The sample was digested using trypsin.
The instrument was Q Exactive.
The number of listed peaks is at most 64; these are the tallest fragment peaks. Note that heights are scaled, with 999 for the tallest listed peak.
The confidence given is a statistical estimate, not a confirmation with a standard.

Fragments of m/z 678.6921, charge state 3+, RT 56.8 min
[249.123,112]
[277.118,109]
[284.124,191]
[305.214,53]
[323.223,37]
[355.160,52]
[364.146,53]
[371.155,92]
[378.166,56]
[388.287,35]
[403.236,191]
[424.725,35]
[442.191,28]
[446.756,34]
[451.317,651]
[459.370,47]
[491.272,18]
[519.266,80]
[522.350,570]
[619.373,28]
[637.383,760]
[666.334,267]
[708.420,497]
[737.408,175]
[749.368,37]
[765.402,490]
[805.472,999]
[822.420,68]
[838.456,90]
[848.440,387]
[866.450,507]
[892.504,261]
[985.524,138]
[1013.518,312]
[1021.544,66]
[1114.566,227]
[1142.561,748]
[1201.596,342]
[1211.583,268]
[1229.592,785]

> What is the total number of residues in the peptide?
Number of residues: 16.

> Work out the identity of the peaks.
249.123 int TF | 277.118 int FE | 284.124 int PAD | 305.214 cleaved tag | 355.160 int PADA | 371.155 int SPAD | 378.166 int TFE | 403.236 y5^2 | 424.725 b8-18^2 | 446.756 y6^2 | 451.317 y1 | 491.272 a5 | 519.266 b5 | 522.350 y2 | 619.373 y3-18 | 637.383 y3 | 666.334 b6 | 708.420 y4 | 737.408 a7 | 765.402 b7 | 805.472 y5 | 838.456 a8 | 848.440 b8-18 | 866.450 b8 | 892.504 y6 | 985.524 a9 | 1013.518 b9 | 1021.544 y7 | 1114.566 a10 | 1142.561 b10 | 1201.596 a11 | 1211.583 b11-18 | 1229.592 b11

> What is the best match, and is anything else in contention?
1. SRGFAFVTFESPADAK[TMTpro] 99%